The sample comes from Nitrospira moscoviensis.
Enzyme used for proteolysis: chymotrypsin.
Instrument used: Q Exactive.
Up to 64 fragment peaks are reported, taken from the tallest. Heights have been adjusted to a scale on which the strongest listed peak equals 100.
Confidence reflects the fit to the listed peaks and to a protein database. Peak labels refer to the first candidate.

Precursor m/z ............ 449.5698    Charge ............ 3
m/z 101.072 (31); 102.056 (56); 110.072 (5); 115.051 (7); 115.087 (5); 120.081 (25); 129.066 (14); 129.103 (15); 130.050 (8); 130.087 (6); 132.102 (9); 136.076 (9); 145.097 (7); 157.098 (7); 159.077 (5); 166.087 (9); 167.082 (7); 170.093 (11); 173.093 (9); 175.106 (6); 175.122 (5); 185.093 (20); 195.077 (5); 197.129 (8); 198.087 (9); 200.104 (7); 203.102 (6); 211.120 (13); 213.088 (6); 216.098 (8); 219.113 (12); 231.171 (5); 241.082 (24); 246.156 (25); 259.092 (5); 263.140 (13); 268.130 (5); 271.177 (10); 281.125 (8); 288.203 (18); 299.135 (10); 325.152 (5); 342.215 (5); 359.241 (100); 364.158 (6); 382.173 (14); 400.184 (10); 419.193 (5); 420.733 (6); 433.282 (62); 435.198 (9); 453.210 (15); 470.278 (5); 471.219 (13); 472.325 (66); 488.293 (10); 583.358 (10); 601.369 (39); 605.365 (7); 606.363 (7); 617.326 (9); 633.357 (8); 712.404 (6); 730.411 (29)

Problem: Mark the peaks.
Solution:
132.102	y1 +L
288.203	y2 +R
359.241	y3 +A
472.325	y4 +I
601.369	y5 +E
730.411	y6 +E
115.051	b2 +GG
216.098	b3 +T
271.177	y2-NH3
342.215	y3-NH3
583.358	y5-H2O
712.404	y6-H2O
420.733	y7-H2O 2+
198.087	b3-H2O
299.135	b4-H2O
400.184	b5-H2O
471.219	b6-H2O
101.072	immonium Q
102.056	immonium E

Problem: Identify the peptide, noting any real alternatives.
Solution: {"GGTTTAQEEIARL": "99%"}

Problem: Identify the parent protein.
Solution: OmpA-like domain-containing protein (NITMOv2_2507, A0A0K2GD97), residues 206 to 218.